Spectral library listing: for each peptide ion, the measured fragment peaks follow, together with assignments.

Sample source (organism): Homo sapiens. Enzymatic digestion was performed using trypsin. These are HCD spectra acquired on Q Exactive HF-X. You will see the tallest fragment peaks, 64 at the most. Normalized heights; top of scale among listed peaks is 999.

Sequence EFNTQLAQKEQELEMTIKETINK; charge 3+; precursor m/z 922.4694
BEGIN PEAKS
picco 190.053: 999
picco 211.144: 146
picco 215.138: 245 [int. TI]
picco 216.097: 185 [int. NT]
picco 226.117: 328
picco 231.113: 154
picco 244.166: 137
picco 249.123: 351 [a2]
picco 259.111: 133 [b2-H2O]
picco 261.154: 408 [y2]
picco 277.118: 222 [b2]
picco 373.150: 212 [b3-H2O]
picco 391.159: 151 [b3]
picco 434.124: 310
picco 456.189: 190
picco 474.197: 346 [b4-H2O]
picco 475.288: 164 [y4]
picco 539.305: 141 [y9^2]
picco 602.260: 151 [b5-H2O]
picco 604.328: 284 [y5]
picco 620.273: 139 [b5]
picco 715.340: 199 [b6-H2O]
picco 732.425: 310 [y6]
picco 790.866: 135
picco 792.742: 171
picco 804.399: 170 [b7]
picco 834.409: 155
picco 845.520: 140 [y7]
picco 897.465: 151
picco 911.124: 176
picco 913.445: 155
picco 916.465: 295 [p-H2O^3]
picco 934.445: 172
picco 940.501: 181
picco 945.459: 396
picco 946.544: 279 [y8]
picco 981.512: 134 [y16^2]
picco 986.494: 140
picco 988.977: 157
picco 1017.036: 290 [y17^2]
picco 1023.512: 149
picco 1037.597: 304
picco 1038.581: 170
picco 1044.494: 136
picco 1065.556: 138
picco 1073.570: 383 [y18^2]
picco 1077.594: 328 [y9]
picco 1078.584: 236
picco 1079.560: 140
picco 1080.539: 146
picco 1110.522: 189
picco 1129.579: 170
picco 1150.568: 159
picco 1152.564: 127
picco 1188.115: 157 [y20^2]
picco 1206.624: 256 [y10]
picco 1208.585: 146
picco 1209.607: 143
picco 1245.602: 283
picco 1250.631: 147
picco 1280.594: 131
picco 1319.696: 173
picco 1324.111: 161
picco 1324.633: 129
END PEAKS
Confidence in the match: very strong, 99%

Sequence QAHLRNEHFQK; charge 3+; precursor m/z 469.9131
BEGIN PEAKS
picco 101.072: 166 [a1]
picco 102.056: 76 [immonium E]
picco 104.053: 314
picco 110.072: 511 [immonium H]
picco 120.081: 445 [immonium F]
picco 129.102: 999 [y1-H2O]
picco 130.086: 324 [y1-NH3]
picco 136.076: 106
picco 143.117: 182
picco 147.113: 455 [y1]
picco 154.098: 92
picco 155.081: 111
picco 158.101: 220
picco 171.113: 176
picco 172.108: 74 [a2]
picco 175.119: 116
picco 182.092: 114 [b2-H2O]
picco 203.121: 970
picco 231.118: 178
picco 234.144: 66
picco 240.133: 105
picco 257.161: 77 [y2-H2O]
picco 258.144: 127 [y2-NH3]
picco 272.170: 78
picco 320.133: 94 [b3-NH3]
picco 370.549: 66
picco 381.696: 71
picco 391.880: 78
picco 403.546: 80 [y9^3]
picco 405.218: 83
picco 411.215: 102
picco 416.211: 78 [b7-H2O^2]
picco 422.237: 70 [y3]
picco 441.293: 279
picco 441.894: 94
picco 442.228: 94
picco 447.898: 321
picco 452.557: 74
picco 458.233: 158
picco 458.564: 251
picco 460.720: 144
picco 463.227: 97
picco 463.908: 495 [p-H2O^3]
picco 464.239: 779 [p-NH3^3]
picco 477.227: 105
picco 479.744: 73 [y7^2]
picco 484.743: 261 [b8-H2O^2]
picco 485.238: 382 [b8-NH3^2]
picco 536.284: 97 [y8^2]
picco 544.276: 64
picco 544.771: 104
picco 558.274: 93 [b9-H2O^2]
picco 558.770: 108 [b9-NH3^2]
picco 567.280: 88 [b9^2]
picco 604.817: 177 [y9^2]
picco 622.305: 80 [b10-H2O^2]
picco 622.800: 118 [b10-NH3^2]
picco 640.331: 65 [y10^2]
picco 648.332: 73
picco 707.320: 487
picco 769.312: 125
picco 806.380: 99
picco 832.400: 84 [b7-NH3]
picco 840.363: 138
END PEAKS
Confidence in the match: very strong, 99%

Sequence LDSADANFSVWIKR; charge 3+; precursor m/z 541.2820
BEGIN PEAKS
picco 120.081: 351 [immonium F]
picco 129.102: 123
picco 130.065: 71
picco 131.082: 73
picco 136.076: 130
picco 147.113: 58
picco 157.134: 73
picco 159.076: 111
picco 159.092: 101 [immonium W]
picco 175.119: 314 [y1]
picco 183.113: 217
picco 183.149: 57
picco 185.164: 50
picco 186.088: 59
picco 187.089: 74
picco 200.139: 366 [y3-NH3^2]
picco 201.123: 230 [a2]
picco 202.082: 59
picco 216.098: 91
picco 228.134: 347
picco 229.117: 238 [b2]
picco 235.093: 60
picco 246.156: 548
picco 256.092: 88 [int. DSA-H2O]
picco 274.101: 99 [int. DSA]
picco 303.213: 71 [y2]
picco 311.680: 999
picco 327.207: 108
picco 339.165: 149
picco 341.219: 63
picco 349.198: 57
picco 356.194: 141
picco 378.711: 138
picco 383.708: 74
picco 403.217: 56
picco 412.219: 172
picco 416.302: 53 [y3]
picco 452.250: 145
picco 468.280: 52 [y7^2]
picco 469.279: 189
picco 470.267: 54
picco 523.336: 96
picco 533.745: 76
picco 551.321: 118
picco 560.816: 83 [y9^2]
picco 568.347: 155
picco 602.379: 150 [y4]
picco 605.329: 52
picco 618.329: 100 [y10^2]
picco 622.361: 55
picco 697.374: 172 [y12^2]
picco 701.447: 78 [y5]
picco 754.874: 72 [y13^2]
picco 756.415: 405
picco 788.478: 202 [y6]
picco 818.442: 80
picco 835.394: 243
picco 855.481: 97
picco 880.449: 87
picco 898.460: 171
picco 935.548: 98 [y7]
picco 969.499: 64
picco 1002.523: 60
picco 1049.583: 92 [y8]
END PEAKS
Confidence in the match: very strong, 99%